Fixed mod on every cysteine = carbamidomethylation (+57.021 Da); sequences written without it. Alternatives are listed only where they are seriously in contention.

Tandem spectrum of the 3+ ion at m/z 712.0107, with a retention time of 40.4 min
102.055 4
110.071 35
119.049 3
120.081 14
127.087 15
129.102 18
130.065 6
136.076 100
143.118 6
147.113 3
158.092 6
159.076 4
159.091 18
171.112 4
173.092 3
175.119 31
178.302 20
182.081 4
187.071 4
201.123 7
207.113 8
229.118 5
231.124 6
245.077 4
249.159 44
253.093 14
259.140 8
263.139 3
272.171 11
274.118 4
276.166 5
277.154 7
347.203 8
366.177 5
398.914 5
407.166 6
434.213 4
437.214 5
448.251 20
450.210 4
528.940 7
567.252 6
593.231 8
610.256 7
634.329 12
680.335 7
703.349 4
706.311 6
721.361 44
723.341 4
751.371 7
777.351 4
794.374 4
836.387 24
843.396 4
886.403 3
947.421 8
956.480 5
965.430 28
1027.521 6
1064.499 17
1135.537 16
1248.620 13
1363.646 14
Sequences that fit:
1. YLGEK[Carbamyl]HDLAVEDSWTATR	probable, 85%
Modifications: carbamylation on K5
Chemical formula: C93H140N26O32
Theoretical neutral mass: 2133.0127 Da
Mass error: -1.1 ppm
Explained intensity: 69%
Cleavages seen: 12 of 17
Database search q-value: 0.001
Protein: glutathione transferase (O3P69_001317, A0AAW0URR1)
Location: 70-87
Taxon: Scylla paramamosain
Order not shown by the fragments: Y1-L2, G3-H6, S13-W14
Peak identities:
102.055 4 imm(E)
110.071 35 imm(H)
119.049 3 unassigned
120.081 14 unassigned
127.087 15 unassigned
129.102 18 unassigned
130.065 6 unassigned
136.076 100 imm(Y)
143.118 6 int LG-CO
147.113 3 unassigned
158.092 6 y1-NH3
159.076 4 int GE-CO
159.091 18 imm(W)
171.112 4 int LG
173.092 3 int TA
175.119 31 y1
178.302 20 unassigned
182.081 4 unassigned
187.071 4 int GE
201.123 7 int DL-CO
207.113 8 unassigned
229.118 5 int DL
231.124 6 unassigned
245.077 4 int ED
249.159 44 a2
253.093 14 int HD
259.140 8 unassigned
263.139 3 unassigned
272.171 11 unassigned
274.118 4 int SW
276.166 5 y2
277.154 7 b2
347.203 8 y3
366.177 5 int HDL
398.914 5 unassigned
407.166 6 unassigned
434.213 4 unassigned
437.214 5 int HDLA
448.251 20 y4
450.210 4 unassigned
528.940 7 unassigned
567.252 6 unassigned
593.231 8 unassigned
610.256 7 unassigned
634.329 12 unassigned
680.335 7 unassigned
703.349 4 y6-H2O
706.311 6 unassigned
721.361 44 y6
723.341 4 unassigned
751.371 7 unassigned
777.351 4 unassigned
794.374 4 unassigned
836.387 24 y7
843.396 4 unassigned
886.403 3 b7
947.421 8 y8-H2O
956.480 5 unassigned
965.430 28 y8
1027.521 6 unassigned
1064.499 17 y9
1135.537 16 y10
1248.620 13 y11
1363.646 14 y12

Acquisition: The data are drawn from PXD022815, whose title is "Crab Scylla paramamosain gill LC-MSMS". Sample: Scylla paramamosain. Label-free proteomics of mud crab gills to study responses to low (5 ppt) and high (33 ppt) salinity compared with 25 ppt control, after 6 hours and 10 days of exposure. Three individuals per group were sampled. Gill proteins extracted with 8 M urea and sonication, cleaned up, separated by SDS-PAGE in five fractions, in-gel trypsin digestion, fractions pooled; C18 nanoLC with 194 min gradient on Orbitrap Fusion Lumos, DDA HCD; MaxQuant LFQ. Protease: trypsin. Which instrument and fragmentation? Orbitrap Fusion Lumos and HCD.